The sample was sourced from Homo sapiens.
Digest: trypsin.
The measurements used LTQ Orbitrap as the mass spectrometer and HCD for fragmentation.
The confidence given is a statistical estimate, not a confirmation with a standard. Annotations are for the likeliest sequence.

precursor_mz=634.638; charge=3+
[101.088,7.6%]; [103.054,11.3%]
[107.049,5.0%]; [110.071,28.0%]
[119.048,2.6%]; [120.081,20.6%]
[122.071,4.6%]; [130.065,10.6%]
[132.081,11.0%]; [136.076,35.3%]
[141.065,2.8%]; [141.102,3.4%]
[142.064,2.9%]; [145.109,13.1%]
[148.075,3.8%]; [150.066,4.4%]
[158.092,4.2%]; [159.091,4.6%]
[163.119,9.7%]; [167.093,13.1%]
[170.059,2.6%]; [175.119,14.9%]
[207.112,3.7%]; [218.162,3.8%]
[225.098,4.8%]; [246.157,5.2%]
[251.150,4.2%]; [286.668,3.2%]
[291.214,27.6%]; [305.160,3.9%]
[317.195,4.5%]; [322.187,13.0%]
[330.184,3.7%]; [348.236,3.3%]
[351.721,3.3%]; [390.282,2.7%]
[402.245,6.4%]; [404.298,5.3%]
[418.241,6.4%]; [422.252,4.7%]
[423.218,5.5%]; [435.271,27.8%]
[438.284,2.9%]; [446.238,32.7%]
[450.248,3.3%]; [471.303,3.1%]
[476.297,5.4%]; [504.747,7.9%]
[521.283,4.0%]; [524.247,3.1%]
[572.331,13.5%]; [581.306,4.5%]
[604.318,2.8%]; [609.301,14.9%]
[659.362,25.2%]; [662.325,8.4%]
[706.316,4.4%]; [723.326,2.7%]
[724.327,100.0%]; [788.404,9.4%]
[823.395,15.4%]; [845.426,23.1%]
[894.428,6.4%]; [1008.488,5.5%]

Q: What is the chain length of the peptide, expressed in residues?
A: Its length is 15 residues.

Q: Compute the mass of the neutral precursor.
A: 1900.892 Da, the result of (m/z minus 1.00728) times 3.

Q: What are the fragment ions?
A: y1 +R (175.119), y2 +F (322.187), y3 +L (435.271), y4 +H (572.331), y4^2+ (286.668), y5 +S (659.362), y5^2+ (330.184), y6 +E (788.404), y7 +G (845.426), y7^2+ (423.218), y8 +Y (1008.488), y8^2+ (504.747), b1 +(itraq4)-T (246.157), b2 +A (317.195), b3 +E (446.238), b4 +Y (609.301), b5 +D (724.327), b6 +V (823.395), b7 +A (894.428), y1-17 (158.092), y2-17 (305.160), b5-18 (706.316), a1 (218.162), a3 (418.241), a4 (581.306), internal SH (225.098), internal HL (251.150), imm(H) (110.071), imm(F) (120.081), imm(Y) (136.076), whole tag (145.109)

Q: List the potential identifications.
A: (itraq4)-TAEYDVAYGESHLFR, probability 99%

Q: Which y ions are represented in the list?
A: y1, y2, y3, y4, y5, y6, y7 and y8.

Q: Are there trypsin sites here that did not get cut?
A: None.

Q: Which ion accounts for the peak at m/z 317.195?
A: The peak at m/z 317.195 comes from b2, that is, the first 2 residues (TA), charge 1+.

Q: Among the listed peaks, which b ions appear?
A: b1, b2, b3, b4, b5, b6 and b7.